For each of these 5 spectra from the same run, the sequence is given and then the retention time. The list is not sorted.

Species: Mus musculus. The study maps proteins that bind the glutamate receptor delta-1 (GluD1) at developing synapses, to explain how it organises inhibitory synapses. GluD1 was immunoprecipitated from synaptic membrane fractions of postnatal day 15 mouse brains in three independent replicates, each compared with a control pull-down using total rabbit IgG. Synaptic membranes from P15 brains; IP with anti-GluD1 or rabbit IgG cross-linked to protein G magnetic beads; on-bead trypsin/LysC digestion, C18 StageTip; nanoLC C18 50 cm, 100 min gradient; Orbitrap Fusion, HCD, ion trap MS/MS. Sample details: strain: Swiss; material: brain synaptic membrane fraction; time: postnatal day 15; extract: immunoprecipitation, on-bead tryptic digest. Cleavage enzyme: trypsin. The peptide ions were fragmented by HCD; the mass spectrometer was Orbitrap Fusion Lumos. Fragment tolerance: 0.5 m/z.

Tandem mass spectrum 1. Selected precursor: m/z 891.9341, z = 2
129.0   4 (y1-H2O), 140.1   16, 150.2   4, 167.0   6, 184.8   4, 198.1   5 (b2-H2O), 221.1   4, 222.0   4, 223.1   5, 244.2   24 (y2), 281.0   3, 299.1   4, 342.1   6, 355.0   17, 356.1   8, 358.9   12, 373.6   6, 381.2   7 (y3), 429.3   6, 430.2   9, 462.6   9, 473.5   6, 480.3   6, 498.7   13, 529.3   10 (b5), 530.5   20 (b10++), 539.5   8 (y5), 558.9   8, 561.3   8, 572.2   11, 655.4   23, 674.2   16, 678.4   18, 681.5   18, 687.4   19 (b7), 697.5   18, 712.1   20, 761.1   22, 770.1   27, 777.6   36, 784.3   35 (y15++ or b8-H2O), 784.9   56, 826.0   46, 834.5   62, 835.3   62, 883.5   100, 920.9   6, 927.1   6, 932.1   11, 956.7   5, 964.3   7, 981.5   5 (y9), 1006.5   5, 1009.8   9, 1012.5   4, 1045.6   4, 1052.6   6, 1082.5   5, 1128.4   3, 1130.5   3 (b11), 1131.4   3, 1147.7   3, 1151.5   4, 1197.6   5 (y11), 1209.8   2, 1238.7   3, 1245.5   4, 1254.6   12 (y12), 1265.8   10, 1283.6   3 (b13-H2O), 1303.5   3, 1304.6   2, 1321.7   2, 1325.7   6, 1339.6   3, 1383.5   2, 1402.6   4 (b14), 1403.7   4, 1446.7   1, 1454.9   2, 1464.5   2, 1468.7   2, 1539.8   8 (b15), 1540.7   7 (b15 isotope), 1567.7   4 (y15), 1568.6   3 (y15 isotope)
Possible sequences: {"KSPSEGTDEKANGTHPK": "99%"}
RT (min): 14.2

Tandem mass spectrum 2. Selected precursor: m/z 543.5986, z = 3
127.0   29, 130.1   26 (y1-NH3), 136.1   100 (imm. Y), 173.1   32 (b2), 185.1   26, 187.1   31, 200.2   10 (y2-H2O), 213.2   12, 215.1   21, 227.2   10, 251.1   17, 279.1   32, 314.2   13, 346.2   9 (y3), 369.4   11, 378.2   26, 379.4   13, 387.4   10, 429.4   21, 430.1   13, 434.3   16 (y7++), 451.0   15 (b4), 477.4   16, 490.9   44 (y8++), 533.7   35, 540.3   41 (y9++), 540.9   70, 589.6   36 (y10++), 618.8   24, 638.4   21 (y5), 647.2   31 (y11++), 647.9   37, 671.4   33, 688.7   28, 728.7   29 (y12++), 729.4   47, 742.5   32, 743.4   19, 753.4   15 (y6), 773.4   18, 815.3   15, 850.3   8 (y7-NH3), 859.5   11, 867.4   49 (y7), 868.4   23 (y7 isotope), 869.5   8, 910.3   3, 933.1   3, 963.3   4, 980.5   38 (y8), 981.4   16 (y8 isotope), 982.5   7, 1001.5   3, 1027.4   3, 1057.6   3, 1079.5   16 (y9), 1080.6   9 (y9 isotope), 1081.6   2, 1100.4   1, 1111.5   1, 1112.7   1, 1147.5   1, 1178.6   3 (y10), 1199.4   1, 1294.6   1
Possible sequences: {"GDYDVVINDYEKAK": "99%"}
RT (min): 47.6

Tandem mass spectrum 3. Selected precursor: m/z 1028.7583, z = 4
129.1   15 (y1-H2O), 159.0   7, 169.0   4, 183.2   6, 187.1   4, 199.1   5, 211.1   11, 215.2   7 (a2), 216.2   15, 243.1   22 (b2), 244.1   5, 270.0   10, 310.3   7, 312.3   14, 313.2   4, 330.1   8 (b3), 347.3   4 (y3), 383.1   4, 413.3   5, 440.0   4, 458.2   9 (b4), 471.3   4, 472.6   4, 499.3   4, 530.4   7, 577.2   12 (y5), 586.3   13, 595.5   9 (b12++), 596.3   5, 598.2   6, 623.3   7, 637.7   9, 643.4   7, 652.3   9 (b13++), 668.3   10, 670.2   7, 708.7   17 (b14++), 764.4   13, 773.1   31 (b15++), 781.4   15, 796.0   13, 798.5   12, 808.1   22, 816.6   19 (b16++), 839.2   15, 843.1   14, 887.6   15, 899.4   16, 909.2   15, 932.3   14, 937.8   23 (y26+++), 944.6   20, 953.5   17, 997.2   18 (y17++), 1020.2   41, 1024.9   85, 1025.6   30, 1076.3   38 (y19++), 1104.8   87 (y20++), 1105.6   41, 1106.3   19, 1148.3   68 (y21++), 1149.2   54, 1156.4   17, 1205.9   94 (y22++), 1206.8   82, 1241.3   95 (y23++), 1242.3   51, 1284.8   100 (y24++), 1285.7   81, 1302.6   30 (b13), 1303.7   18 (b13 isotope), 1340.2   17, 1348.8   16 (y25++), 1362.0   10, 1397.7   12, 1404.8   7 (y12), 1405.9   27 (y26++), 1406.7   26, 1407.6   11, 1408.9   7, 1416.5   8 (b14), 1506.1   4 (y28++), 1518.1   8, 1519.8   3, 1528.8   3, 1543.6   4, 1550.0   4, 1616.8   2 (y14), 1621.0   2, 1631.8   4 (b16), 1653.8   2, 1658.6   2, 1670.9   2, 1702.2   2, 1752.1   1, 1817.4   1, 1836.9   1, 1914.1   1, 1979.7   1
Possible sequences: {"LESKPSNGDSSSINQSADSGGTDNFVLISQLKEEVMSLK": "99%"}
RT (min): 90.1

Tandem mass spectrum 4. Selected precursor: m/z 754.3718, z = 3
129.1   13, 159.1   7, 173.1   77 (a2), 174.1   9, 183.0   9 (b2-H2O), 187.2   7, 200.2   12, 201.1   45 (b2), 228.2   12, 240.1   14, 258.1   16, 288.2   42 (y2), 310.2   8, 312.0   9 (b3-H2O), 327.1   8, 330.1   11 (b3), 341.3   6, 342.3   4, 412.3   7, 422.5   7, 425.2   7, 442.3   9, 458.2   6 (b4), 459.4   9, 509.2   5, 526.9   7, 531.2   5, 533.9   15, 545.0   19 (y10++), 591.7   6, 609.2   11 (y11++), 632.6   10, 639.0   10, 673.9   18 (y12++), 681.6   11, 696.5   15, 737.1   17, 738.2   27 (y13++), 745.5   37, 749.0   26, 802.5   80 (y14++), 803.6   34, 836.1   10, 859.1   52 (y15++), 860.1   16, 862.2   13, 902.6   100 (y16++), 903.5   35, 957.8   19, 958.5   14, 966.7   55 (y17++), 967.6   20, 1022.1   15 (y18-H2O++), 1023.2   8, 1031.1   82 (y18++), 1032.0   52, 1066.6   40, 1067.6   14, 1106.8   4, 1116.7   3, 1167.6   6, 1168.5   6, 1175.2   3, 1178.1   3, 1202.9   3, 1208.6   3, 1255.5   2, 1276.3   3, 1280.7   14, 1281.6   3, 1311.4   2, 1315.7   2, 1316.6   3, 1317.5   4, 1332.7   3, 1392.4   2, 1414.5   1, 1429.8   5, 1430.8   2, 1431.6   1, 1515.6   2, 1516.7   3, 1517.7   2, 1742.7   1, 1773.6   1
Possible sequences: {"SIEQSIEQEEGLNRSSADLR": "99%"}
RT (min): 50.9

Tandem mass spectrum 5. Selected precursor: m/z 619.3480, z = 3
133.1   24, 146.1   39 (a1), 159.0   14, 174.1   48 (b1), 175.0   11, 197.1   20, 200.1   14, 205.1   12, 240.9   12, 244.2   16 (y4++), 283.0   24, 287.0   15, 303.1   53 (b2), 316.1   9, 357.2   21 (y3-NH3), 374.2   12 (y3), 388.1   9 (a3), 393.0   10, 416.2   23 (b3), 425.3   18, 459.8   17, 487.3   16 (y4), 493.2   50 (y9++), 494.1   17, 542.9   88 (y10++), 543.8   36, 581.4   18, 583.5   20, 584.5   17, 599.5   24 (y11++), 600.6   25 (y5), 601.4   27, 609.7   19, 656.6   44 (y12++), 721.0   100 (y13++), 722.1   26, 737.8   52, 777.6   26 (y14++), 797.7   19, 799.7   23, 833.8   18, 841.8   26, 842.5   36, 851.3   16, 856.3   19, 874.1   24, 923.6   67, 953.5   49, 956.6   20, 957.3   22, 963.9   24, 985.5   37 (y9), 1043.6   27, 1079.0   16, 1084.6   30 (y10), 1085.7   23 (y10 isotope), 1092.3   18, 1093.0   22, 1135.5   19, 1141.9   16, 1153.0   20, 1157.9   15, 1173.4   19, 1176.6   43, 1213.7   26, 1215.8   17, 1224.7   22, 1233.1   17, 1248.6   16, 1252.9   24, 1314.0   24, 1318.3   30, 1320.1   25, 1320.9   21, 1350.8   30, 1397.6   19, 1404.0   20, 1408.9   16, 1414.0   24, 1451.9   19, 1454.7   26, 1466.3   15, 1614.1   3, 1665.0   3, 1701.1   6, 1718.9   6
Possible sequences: {"[Acetyl]-MELENIVANTVLLKAR": "99%"}
RT (min): 111.4